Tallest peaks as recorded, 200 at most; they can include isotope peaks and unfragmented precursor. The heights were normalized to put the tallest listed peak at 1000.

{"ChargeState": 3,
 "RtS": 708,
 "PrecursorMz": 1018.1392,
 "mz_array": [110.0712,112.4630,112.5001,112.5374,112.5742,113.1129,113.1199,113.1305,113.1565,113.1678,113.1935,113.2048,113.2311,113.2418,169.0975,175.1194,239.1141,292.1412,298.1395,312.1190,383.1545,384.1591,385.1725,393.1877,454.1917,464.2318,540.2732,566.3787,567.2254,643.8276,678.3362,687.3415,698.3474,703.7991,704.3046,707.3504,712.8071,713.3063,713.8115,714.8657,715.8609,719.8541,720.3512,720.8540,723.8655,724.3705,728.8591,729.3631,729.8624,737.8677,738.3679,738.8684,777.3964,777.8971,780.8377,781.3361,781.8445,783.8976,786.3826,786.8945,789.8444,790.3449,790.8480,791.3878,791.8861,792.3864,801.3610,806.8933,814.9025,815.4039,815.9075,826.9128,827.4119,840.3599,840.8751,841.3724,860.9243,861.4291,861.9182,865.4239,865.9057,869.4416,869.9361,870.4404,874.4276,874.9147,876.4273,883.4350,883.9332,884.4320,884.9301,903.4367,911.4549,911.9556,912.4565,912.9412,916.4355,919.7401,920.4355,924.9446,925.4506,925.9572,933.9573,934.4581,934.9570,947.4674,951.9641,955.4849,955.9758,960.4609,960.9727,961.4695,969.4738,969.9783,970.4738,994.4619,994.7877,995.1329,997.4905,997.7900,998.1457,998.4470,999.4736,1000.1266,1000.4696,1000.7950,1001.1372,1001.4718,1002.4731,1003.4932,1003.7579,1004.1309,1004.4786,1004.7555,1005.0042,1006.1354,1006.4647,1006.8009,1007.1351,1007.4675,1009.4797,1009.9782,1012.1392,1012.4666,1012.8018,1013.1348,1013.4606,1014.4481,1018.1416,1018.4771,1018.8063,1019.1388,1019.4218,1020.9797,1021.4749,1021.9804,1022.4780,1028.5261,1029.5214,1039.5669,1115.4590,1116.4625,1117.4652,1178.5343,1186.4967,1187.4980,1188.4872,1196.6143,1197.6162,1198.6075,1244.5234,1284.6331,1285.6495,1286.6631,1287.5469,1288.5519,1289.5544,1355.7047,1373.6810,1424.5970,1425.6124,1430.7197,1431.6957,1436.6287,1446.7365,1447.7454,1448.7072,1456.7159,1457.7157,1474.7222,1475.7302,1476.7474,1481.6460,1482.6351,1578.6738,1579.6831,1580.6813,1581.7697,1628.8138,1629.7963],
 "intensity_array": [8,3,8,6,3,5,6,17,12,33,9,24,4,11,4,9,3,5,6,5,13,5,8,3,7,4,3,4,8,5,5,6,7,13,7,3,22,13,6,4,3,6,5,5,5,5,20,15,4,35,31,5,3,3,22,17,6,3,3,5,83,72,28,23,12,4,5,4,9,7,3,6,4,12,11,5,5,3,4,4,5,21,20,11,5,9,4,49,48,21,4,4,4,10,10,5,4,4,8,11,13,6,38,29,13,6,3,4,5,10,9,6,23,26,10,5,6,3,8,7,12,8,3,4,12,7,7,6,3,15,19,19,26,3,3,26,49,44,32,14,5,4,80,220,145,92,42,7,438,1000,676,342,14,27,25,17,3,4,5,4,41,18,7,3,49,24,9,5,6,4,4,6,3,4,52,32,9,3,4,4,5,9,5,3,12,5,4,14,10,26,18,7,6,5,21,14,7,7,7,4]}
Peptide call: APKLRKCQNCGSSTPGHTACPNCGTYTTR 99%
Modifications: none; Molecular formula: C123H202N42O41S4
Fragment assignments: 1018.4771 [parent+++ isotope] | 1018.8063 [parent+++ 2nd isotope] | 1018.1416 [parent+++] | 1019.1388 [parent+++ 3rd isotope] | 1012.4666 [y9] | 789.8444 [y15++] | 1012.1392 [parent-H2O+++] | 790.3449 [y15++ isotope] | 1287.5469 [y12] | 883.4350 [b17++] | 1186.4967 [y11] | 883.9332 [b17++ isotope] | 1115.4590 [y10] | 933.9573 [b18++] | 737.8677 [b14++] | 1288.5519 [y12 isotope] | 738.3679 [b14++ isotope] | 934.4581 [b18++ isotope] | 790.8480 [y15++ 2nd isotope] | 1020.9797 [b20++] | 969.9783 [b19++ isotope] | 1474.7222 [b14] | 1021.4749 [b20++ isotope] | 1187.4980 [y11 isotope] | 969.4738 [b19++] | 712.8071 [y13++] | 780.8377 [y15-H2O++] | 1578.6738 [y15] | 884.4320 [b17++ 2nd isotope] | 728.8591 [b14-H2O++] | 1116.4625 [y10 isotope] | 1475.7302 [b14 isotope] | 781.3361 [y15-H2O++ isotope] | 1021.9804 [b20++ 2nd isotope] | 729.3631 [b14-H2O++ isotope] | 1579.6831 [y15 isotope] | 1456.7159 [b14-H2O] | 934.9570 [b18++ 2nd isotope] | 703.7991 [y13-H2O++] | 713.3063 [y13++ isotope] | 925.4506 [b18-H2O++ isotope] | 840.3599 [y16++] | 1446.7365 [a14] | 924.9446 [b18-H2O++] | 1457.7157 [b14-H2O isotope] | 970.4738 [b19++ 2nd isotope] | 960.4609 [b19-H2O++] | 874.9147 [b17-NH3++] | 1289.5544 [y12 2nd isotope] | 814.9025 [b16++] | 175.1194 [y1] | 110.0712 [imm. H] | 1628.8138 [b16] | 1580.6813 [y15 2nd isotope] | 704.3046 [y13-H2O++ isotope] | 815.4039 [b16++ isotope] | 698.3474 [y6] | 1117.4652 [y10 2nd isotope] | 781.8445 [y15-H2O++ 2nd isotope] | 1481.6460 [y14] | 713.8115 [y13++ 2nd isotope] | 687.3415 [b13++] | 994.7877 [y28+++ isotope] | 925.9572 [b18-H2O++ 2nd isotope] | 738.8684 [b14++ 2nd isotope] | 874.4276 [b17-H2O++] | 678.3362 [b13-H2O++] | 1425.6124 [y13 isotope] | 292.1412 [PGH internal] | 801.3610 [y7] | 643.8276 [b12++] | 1447.7454 [a14 isotope] | 994.4619 [y28+++] | 1424.5970 [y13] | 169.0975 [b2] | 1286.6631 [b12] | 1373.6810 [b13] | 566.3787 [b5] | 729.8624 [b14-H2O++ 2nd isotope] | 884.9301 [b17++ 3rd isotope] | 393.1877 [TPGH internal] | 540.2732 [y4] | 786.3826 [b15++] | 815.9075 [b16++ 2nd isotope] | 777.8971 [b15-H2O++ isotope] | 239.1141 [HT internal] | 777.3964 [b15-H2O++] | 1022.4780 [b20++ 3rd isotope]

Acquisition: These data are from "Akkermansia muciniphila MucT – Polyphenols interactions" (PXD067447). Taxonomy: Akkermansia muciniphila ATCC BAA-835. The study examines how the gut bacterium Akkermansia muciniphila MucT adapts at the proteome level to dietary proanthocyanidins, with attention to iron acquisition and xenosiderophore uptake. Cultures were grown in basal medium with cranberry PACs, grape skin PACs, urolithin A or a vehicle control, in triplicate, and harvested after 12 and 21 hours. Experimental condition: strain: MucT (ATCC BAA-835); material: cells; medium: basal medium; treatment: vehicle control; time: 21 h. The proteins had been digested by trypsin. Instrument: Orbitrap Exploris 480, HCD.